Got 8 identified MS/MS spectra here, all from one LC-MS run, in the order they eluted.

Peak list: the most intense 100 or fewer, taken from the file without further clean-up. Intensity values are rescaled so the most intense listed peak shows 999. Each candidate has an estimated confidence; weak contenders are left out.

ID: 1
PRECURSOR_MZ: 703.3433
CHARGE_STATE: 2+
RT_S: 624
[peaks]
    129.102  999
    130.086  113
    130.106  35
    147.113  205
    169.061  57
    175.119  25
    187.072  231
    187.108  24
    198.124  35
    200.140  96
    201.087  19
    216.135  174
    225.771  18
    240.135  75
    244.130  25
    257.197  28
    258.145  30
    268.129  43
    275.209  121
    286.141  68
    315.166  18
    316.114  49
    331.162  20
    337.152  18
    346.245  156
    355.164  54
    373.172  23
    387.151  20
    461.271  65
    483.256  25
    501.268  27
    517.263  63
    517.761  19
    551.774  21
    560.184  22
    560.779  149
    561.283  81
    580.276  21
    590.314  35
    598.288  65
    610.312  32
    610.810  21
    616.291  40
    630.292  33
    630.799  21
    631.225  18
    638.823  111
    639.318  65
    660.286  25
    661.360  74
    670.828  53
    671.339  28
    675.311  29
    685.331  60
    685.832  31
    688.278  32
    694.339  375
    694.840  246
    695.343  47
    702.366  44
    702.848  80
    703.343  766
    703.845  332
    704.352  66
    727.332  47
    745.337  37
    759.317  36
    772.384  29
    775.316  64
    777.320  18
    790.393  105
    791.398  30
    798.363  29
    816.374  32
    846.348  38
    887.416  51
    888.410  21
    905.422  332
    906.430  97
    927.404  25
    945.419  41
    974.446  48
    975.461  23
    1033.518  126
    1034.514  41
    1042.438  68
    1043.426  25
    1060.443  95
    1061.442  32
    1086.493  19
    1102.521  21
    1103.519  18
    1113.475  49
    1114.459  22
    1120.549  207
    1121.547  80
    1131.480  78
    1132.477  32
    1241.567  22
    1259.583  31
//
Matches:
  EGVSKDEAEDAKK (confident, 99%)
Interpreted peaks:
  147.113 y1
  275.209 y2
  346.245 y3
  461.271 y4
  590.314 y5
  790.393 y7
  905.422 y8
  1033.518 y9
  517.263 y9++
  1120.549 y10
  560.779 y10++
  610.312 y11++
  638.823 y12++
  187.072 b2
  286.141 b3
  373.172 b4
  501.268 b5
  616.291 b6
  745.337 b7
  816.374 b8
  945.419 b9
  1060.443 b10
  1131.480 b11
  1259.583 b12
  630.292 b12++
  129.102 y1-H2O
  130.086 y1-NH3
  257.197 y2-H2O
  772.384 y7-H2O
  887.416 y8-H2O
  551.774 y10-H2O++
  169.061 b2-H2O
  268.129 b3-H2O
  355.164 b4-H2O
  483.256 b5-H2O
  598.288 b6-H2O
  727.332 b7-H2O
  798.363 b8-H2O
  927.404 b9-H2O
  1042.438 b10-H2O
  1043.426 b10-NH3
  1113.475 b11-H2O
  1114.459 b11-NH3
  1241.567 b12-H2O
  258.145 a3
  694.339 precursor-H2O++
  703.343 precursor++
  187.108 internal VS
  198.124 internal SK-H2O
  200.140 internal AK
  201.087 internal EA
  216.135 internal SK
  244.130 internal KD
  315.166 internal DAK
  316.114 internal DEA
  331.162 internal SKD
  387.151 internal AEDA
  130.106 y1-H2O 13C
  517.761 y9++ 13C
  561.283 y10++ 13C
  610.810 y11++ 13C
  630.799 b12++ 13C
  694.840 precursor-H2O++ 13C
  695.343 precursor-H2O++ 13C2
  703.845 precursor++ 13C
  704.352 precursor++ 13C2
  791.398 y7 13C
  906.430 y8 13C
  1034.514 y9 13C
  1061.442 b10 13C
  1121.547 y10 13C
  1132.477 b11 13C

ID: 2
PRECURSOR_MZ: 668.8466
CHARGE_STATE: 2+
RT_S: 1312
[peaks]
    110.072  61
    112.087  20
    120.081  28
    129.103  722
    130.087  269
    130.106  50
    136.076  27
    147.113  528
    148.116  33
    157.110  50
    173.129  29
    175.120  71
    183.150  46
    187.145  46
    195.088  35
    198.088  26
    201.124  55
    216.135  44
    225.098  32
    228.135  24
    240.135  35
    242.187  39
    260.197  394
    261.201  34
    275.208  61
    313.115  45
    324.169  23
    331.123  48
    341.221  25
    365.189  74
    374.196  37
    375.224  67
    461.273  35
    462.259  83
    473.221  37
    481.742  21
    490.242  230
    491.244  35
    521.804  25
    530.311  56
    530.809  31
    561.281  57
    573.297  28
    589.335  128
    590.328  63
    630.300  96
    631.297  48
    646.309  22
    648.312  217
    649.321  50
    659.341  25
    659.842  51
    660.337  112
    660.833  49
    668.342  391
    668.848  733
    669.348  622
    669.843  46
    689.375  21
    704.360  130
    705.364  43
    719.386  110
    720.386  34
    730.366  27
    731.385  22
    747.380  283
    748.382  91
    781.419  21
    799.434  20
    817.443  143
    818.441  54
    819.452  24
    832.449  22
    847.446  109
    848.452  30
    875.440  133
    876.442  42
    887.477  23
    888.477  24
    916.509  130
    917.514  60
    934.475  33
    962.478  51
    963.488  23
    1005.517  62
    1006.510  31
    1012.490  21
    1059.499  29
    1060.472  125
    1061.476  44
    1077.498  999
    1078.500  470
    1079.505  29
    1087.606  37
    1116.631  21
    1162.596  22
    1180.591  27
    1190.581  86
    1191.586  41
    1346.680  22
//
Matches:
  RFADASVQSDIK (confident, 99%)
Interpreted peaks:
  147.113 y1
  260.197 y2
  375.224 y3
  462.259 y4
  847.446 y8
  1180.591 y11
  490.242 b4
  561.281 b5
  648.312 b6
  747.380 b7
  374.196 b7++
  875.440 b8
  962.478 b9
  481.742 b9++
  1077.498 b10
  1190.581 b11
  129.103 y1-H2O
  130.087 y1-NH3
  242.187 y2-H2O
  630.300 b6-H2O
  365.189 b7-H2O++
  1060.472 b10-NH3
  719.386 a7
  934.475 a9
  1162.596 a11
  659.842 precursor-H2O++
  660.337 precursor-NH3++
  668.848 precursor++
  228.135 internal VQ
  313.115 internal QSD-H2O
  331.123 internal QSD
  112.087 immonium R-NH3
  120.081 immonium F
  130.106 y1-H2O 13C
  148.116 y1 13C
  261.201 y2 13C
  491.244 b4 13C
  631.297 b6-H2O 13C
  649.321 b6 13C
  660.833 precursor-NH3++ 13C
  669.348 precursor++ 13C
  720.386 a7 13C
  748.382 b7 13C
  848.452 y8 13C
  876.442 b8 13C
  963.488 b9 13C
  1061.476 b10-NH3 13C
  1078.500 b10 13C
  1079.505 b10 13C2
  1191.586 b11 13C

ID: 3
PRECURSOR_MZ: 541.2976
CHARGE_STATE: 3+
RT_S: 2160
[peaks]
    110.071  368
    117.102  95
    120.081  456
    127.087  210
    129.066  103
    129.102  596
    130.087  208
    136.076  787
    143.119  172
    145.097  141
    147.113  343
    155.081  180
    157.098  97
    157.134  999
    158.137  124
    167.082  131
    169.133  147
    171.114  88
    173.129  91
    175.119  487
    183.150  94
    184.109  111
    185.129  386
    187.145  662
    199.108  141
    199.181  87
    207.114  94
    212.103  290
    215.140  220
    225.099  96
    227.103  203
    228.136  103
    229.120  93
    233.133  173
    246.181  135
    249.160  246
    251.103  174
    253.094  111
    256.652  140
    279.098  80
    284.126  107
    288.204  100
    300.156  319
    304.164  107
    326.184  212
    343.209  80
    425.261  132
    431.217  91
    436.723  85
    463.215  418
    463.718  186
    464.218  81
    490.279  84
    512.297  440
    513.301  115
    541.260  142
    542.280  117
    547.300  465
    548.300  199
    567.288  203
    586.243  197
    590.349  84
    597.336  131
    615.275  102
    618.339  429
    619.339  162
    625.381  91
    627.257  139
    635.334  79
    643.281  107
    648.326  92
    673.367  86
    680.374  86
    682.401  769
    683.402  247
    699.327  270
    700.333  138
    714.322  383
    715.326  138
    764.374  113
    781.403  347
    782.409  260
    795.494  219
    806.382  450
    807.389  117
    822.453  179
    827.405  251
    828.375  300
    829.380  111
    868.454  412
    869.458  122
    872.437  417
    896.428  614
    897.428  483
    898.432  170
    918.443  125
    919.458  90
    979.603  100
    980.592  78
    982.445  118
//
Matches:
  VQDHYALLGLSHLR (confident, 99%)
Interpreted peaks:
  175.119 y1
  288.204 y2
  425.261 y3
  512.297 y4
  256.652 y4++
  625.381 y5
  682.401 y6
  795.494 y7
  979.603 y9
  228.136 b2
  643.281 b5
  714.322 b6
  827.405 b7
  110.071 immonium H
  136.076 immonium Y
  513.301 y4 13C
  683.402 y6 13C
  715.326 b6 13C

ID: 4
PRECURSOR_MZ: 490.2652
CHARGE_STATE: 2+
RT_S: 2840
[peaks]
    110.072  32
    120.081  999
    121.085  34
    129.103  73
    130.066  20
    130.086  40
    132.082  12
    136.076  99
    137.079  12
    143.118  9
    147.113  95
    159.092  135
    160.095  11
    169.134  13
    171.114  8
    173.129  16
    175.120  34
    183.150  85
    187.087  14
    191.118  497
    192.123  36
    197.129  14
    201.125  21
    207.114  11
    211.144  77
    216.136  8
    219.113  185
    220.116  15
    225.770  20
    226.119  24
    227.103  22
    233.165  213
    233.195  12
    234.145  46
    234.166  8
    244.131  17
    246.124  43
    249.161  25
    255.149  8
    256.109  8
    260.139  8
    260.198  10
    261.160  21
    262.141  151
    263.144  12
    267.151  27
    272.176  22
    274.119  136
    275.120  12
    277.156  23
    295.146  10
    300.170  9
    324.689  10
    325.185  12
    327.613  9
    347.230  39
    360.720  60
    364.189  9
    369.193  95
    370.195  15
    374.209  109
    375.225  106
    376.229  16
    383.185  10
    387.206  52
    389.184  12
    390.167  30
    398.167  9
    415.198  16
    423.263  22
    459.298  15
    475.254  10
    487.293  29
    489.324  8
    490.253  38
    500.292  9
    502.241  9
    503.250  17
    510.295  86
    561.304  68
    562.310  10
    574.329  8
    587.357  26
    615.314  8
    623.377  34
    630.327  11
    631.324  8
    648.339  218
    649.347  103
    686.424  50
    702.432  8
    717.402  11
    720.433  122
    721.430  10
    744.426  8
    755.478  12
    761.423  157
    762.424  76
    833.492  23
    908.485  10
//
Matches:
  AFISWIDK (confident, 99%)
Interpreted peaks:
  147.113 y1
  262.141 y2
  375.225 y3
  561.304 y4
  648.339 y5
  761.423 y6
  908.485 y7
  219.113 b2
  129.103 y1-H2O
  130.086 y1-NH3
  244.131 y2-H2O
  630.327 y5-H2O
  191.118 a2
  173.129 internal IS-CO
  201.125 internal IS
  233.165 internal FI-CO
  246.124 internal SW-CO
  256.109 internal SW-H2O
  261.160 internal FI
  272.176 internal WI-CO
  274.119 internal SW
  300.170 internal WI
  369.193 internal ISW-H2O
  387.206 internal ISW
  415.198 internal WID
  500.292 internal ISWI
  120.081 immonium F
  159.092 immonium W
  121.085 immonium F 13C
  160.095 immonium W 13C
  192.123 a2 13C
  220.116 b2 13C
  234.166 internal FI-CO 13C
  263.144 y2 13C
  275.120 internal SW 13C
  370.195 internal ISW-H2O 13C
  376.229 y3 13C
  562.310 y4 13C
  649.347 y5 13C
  762.424 y6 13C

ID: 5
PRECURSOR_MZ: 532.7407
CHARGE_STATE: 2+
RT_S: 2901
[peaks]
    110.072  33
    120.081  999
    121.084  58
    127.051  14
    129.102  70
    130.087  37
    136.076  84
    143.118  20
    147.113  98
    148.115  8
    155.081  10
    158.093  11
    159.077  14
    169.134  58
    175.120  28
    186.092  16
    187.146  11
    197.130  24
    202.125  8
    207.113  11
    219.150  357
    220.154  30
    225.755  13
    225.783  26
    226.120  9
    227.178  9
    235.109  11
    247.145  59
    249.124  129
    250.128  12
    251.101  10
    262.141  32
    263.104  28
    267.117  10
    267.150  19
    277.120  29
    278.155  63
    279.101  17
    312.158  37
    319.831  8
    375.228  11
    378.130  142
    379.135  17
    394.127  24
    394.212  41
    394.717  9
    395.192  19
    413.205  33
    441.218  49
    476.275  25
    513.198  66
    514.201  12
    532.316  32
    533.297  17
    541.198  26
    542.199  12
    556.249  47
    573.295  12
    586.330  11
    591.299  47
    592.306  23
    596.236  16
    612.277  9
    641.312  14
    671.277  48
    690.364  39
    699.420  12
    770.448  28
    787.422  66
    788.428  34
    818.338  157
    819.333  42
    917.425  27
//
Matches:
  FVFDDYMK (confident, 99%)
Interpreted peaks:
  147.113 y1
  278.155 y2
  441.218 y3
  556.249 y4
  671.277 y5
  818.338 y6
  917.425 y7
  247.145 b2
  394.212 b3
  129.102 y1-H2O
  130.087 y1-NH3
  219.150 a2
  235.109 internal FD-CO
  263.104 internal FD
  378.130 internal FDD
  394.127 internal DDY
  541.198 internal FDDY
  120.081 immonium F
  136.076 immonium Y
  121.084 immonium F 13C
  148.115 y1 13C
  220.154 a2 13C
  379.135 internal FDD 13C
  542.199 internal FDDY 13C

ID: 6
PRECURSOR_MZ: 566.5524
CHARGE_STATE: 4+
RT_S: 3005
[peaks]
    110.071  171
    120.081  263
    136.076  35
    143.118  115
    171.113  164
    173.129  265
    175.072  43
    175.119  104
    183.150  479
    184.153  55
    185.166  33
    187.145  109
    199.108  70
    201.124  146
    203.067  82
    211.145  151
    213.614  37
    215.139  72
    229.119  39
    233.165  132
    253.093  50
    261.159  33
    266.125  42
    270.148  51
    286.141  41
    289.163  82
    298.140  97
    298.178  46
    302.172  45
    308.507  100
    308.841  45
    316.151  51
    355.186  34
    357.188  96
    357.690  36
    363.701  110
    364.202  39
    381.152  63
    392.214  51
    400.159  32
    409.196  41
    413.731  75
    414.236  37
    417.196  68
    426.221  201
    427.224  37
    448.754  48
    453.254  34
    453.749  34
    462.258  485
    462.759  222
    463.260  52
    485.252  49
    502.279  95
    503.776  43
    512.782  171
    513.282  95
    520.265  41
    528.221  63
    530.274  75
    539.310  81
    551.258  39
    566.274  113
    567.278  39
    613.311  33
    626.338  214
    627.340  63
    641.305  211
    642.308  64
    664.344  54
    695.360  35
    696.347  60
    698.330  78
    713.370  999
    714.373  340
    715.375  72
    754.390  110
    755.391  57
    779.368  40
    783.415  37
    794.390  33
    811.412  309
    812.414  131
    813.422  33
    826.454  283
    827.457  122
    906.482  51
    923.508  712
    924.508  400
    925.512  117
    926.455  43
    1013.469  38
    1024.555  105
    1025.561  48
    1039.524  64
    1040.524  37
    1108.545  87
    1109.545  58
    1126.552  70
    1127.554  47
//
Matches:
  LFDHQLGLDSLTPISSIHNR (confident, 99%)
Interpreted peaks:
  175.119 y1
  289.163 y2
  426.221 y3
  213.614 y3++
  539.310 y4
  626.338 y5
  713.370 y6
  357.188 y6++
  826.454 y7
  413.731 y7++
  923.508 y8
  462.258 y8++
  308.507 y8+++
  1024.555 y9
  512.782 y9++
  261.159 b2
  641.305 b5
  754.390 b6
  811.412 b7
  1039.524 b9
  520.265 b9++
  1126.552 b10
  409.196 y3-NH3
  695.360 y6-H2O
  696.347 y6-NH3
  453.254 y8-H2O++
  503.776 y9-H2O++
  794.390 b7-NH3
  906.482 b8-H2O
  453.749 b8-H2O++
  1108.545 b10-H2O
  233.165 a2
  613.311 a5
  783.415 a7
  143.118 internal LG-CO
  171.113 internal LG
  173.129 internal SL-CO
  175.072 internal SS
  183.150 internal PI-CO
  187.145 internal LT-CO
  199.108 internal TP
  201.124 internal SL
  203.067 internal DS
  211.145 internal PI
  215.139 internal LT
  229.119 internal LD
  253.093 internal DH
  266.125 internal HQ
  286.141 internal GLD
  298.140 internal LDS-H2O
  298.178 internal PIS
  302.172 internal SLT
  316.151 internal LDS
  381.152 internal DHQ
  400.159 internal FDH
  417.196 internal DSLT
  528.221 internal FDHQ
  110.071 immonium H
  120.081 immonium F
  184.153 internal PI-CO 13C
  308.841 y8+++ 13C
  357.690 y6++ 13C
  414.236 y7++ 13C
  427.224 y3 13C
  462.759 y8++ 13C
  463.260 y8++ 13C2
  513.282 y9++ 13C
  627.340 y5 13C
  642.308 b5 13C
  714.373 y6 13C
  715.375 y6 13C2
  755.391 b6 13C
  812.414 b7 13C
  813.422 b7 13C2
  827.457 y7 13C
  924.508 y8 13C
  925.512 y8 13C2
  1025.561 y9 13C
  1040.524 b9 13C
  1109.545 b10-H2O 13C
  1127.554 b10 13C

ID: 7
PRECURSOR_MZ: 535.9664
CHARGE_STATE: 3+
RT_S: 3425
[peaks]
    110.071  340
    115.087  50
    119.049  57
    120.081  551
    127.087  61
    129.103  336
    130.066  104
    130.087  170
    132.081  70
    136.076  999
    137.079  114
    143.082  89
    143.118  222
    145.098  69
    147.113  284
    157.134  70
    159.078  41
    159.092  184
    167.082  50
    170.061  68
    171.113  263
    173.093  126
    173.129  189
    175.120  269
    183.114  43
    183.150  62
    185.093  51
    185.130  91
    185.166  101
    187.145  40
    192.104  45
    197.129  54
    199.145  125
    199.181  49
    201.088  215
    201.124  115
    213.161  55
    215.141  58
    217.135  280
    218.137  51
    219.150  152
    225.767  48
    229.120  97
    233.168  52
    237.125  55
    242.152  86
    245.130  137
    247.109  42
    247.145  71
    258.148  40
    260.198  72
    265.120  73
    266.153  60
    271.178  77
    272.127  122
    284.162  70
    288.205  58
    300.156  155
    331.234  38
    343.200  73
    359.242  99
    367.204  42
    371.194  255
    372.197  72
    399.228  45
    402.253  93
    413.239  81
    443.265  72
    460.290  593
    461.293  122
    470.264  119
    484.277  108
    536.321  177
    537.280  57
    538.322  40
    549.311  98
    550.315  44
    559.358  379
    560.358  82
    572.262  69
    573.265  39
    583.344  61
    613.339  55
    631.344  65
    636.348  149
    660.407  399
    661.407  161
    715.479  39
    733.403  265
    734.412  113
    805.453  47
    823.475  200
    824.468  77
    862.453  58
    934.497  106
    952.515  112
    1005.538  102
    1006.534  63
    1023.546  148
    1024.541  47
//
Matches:
  VAAEVIAEYTVTALR (confident, 99%)
Interpreted peaks:
  175.120 y1
  288.205 y2
  359.242 y3
  460.290 y4
  559.358 y5
  660.407 y6
  823.475 y7
  952.515 y8
  1023.546 y9
  171.113 b2
  242.152 b3
  371.194 b4
  470.264 b5
  583.344 b6
  271.178 y2-NH3
  443.265 y4-NH3
  805.453 y7-H2O
  934.497 y8-H2O
  1005.538 y9-H2O
  143.118 a2
  343.200 a4
  272.127 internal AAE
  300.156 internal AEV
  413.239 internal AEVI
  136.076 immonium Y
  137.079 immonium Y 13C
  372.197 b4 13C
  461.293 y4 13C
  560.358 y5 13C
  661.407 y6 13C
  1006.534 y9-H2O 13C
  1024.541 y9 13C

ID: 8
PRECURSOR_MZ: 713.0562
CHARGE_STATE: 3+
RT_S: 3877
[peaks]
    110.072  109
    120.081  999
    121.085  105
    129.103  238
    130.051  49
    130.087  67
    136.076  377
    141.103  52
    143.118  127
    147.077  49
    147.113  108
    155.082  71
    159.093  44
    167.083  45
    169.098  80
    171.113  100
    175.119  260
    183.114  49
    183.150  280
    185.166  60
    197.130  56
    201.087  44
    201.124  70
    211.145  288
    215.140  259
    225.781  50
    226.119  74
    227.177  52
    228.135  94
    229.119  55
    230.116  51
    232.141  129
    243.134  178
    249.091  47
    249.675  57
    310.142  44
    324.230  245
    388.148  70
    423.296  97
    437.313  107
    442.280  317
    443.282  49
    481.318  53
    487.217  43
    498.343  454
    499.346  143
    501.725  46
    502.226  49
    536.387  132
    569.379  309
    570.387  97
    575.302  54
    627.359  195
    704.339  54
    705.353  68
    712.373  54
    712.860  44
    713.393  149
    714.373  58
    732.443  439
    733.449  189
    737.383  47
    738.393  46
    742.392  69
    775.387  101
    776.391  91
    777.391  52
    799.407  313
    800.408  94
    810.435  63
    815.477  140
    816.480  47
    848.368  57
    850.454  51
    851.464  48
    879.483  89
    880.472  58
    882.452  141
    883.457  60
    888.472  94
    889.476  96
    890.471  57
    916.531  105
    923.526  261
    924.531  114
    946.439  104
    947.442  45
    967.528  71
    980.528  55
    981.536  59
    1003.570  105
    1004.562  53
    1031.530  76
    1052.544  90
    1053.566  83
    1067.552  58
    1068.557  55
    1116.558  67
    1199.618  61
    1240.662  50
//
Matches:
  IPIIVTGNDFSTM[+15.9949]YAPLIR (probable, 90%)
Interpreted peaks:
  175.119 y1
  498.343 y4
  249.675 y4++
  569.379 y5
  732.443 y6
  879.483 y7
  980.528 y8
  1067.552 y9
  211.145 b2
  324.230 b3
  437.313 b4
  536.387 b5
  923.526 b9
  481.318 y4-NH3
  815.477 y7-CH4SO
  916.531 y8-CH4SO
  1053.566 b10-NH3
  1240.662 b12-H2O
  183.150 a2
  141.103 internal AP-CO
  169.098 internal AP
  183.114 internal VT-H2O
  201.124 internal VT
  227.177 internal II
  249.091 internal TM[+15.9949]
  388.148 internal TGND
  423.296 internal PIIV
  120.081 immonium F
  136.076 immonium Y
  121.085 immonium F 13C
  499.346 y4 13C
  570.387 y5 13C
  733.449 y6 13C
  816.480 y7-CH4SO 13C
  924.531 b9 13C
  981.536 y8 13C
  1068.557 y9 13C
Likely interfering peptide: QLIGPAM[+15.9949]YFGLMGDGQPIGR, 3+, precursor 713.03. Ions: y2 232.141, y4 442.280, y6 627.359, y7 742.392, y8 799.407

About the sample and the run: Proteins were cut into peptides with trypsin. Fragmentation | HCD.